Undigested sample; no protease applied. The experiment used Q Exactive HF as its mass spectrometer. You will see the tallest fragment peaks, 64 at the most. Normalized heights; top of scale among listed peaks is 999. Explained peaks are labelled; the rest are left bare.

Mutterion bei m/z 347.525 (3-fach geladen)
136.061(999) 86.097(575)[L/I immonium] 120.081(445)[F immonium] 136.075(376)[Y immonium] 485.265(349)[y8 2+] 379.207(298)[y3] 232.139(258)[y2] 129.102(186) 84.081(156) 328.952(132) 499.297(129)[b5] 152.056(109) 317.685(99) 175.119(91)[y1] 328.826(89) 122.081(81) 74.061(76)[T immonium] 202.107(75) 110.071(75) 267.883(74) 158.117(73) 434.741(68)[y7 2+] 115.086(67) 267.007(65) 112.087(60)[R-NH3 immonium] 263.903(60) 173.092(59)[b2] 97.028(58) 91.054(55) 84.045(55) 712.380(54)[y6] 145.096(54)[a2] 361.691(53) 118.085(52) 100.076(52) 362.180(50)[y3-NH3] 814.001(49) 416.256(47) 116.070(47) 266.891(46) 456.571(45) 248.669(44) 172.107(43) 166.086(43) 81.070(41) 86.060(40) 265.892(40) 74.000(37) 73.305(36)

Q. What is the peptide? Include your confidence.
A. ATRLGYFGR (0.99)

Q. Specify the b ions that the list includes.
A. b2 and b5.